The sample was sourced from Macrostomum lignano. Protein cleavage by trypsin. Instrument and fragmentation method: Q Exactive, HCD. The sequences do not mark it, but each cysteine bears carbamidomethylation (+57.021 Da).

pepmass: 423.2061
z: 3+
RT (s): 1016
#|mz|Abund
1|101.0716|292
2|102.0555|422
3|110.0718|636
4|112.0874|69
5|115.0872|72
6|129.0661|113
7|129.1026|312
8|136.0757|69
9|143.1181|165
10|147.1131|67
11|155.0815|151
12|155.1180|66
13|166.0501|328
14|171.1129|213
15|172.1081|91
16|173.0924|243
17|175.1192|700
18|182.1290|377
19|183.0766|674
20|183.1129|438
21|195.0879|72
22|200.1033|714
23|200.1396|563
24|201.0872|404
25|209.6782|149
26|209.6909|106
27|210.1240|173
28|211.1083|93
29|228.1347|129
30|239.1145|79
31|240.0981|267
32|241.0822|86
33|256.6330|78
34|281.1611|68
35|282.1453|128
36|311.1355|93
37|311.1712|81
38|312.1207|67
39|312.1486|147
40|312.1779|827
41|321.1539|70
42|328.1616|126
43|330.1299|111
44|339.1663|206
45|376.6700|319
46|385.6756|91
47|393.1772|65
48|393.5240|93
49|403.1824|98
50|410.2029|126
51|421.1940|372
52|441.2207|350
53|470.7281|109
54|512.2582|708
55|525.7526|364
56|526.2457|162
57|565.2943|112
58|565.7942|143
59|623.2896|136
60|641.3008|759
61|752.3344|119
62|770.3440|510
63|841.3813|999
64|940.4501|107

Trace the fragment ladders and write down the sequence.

Precursor m/z 423.2061, charge 3+, neutral mass 1266.596 Da.

y series, C-terminal residue first, counted from water plus a proton (19.018):
y1 175.1192: +156.1014 = R
y2 312.1779: +137.0587 = H
y3 441.2207: +129.0428 = E
y4 512.2582: +71.0375 = A
y5 641.3008: +129.0426 = E
y6 770.3440: +129.0432 = E
y7 841.3813: +71.0373 = A
y8 940.4501: +99.0688 = V
Remainder from the last y ion to MH+: 327.15 = an unresolved gap

b series from the N-terminal end, starting value H+ (1.007):
b2 200.1033: +199.0960 = tentatively A + Q, order unknown
b3 328.1616: +128.0583 = Q

From these steps alone: [gap 199.0960]QVAEEAEHR.

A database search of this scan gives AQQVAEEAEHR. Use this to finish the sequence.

199.0960 Da is AQ, whose residues add up to 199.096.
The whole peptide comes to 1266.595 Da, against 1266.596 measured.

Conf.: secure, 99%
Identified fragments: y1 at 175.1192; y2 at 312.1779; y3 at 441.2207; y4 at 512.2582; y4^2+ at 256.6330; y5 at 641.3008; y5^2+ at 321.1539; y6 at 770.3440; y6^2+ at 385.6756; y7 at 841.3813; y7^2+ at 421.1940; y8 at 940.4501; y8^2+ at 470.7281; b2 at 200.1033; b3 at 328.1616; y5-H2O at 623.2896; y5-H2O^2+ at 312.1486; y6-H2O at 752.3344; y6-H2O^2+ at 376.6700; y9-H2O^2+ at 525.7526; y9-NH3^2+ at 526.2457; b2-NH3 at 183.0766; b3-NH3 at 311.1355; b4-NH3 at 410.2029; a2 at 172.1081; internal-VA-CO at 143.1181; internal-VA at 171.1129; internal-AE-CO at 173.0924; internal-QV-CO at 200.1396; internal-AE at 201.0872; internal-QV at 228.1347; internal-AEE-H2O at 312.1207; internal-AEE at 330.1299; immonium Q at 101.0716; immonium E at 102.0555; immonium H at 110.0718; immonium R-NH3 at 112.0874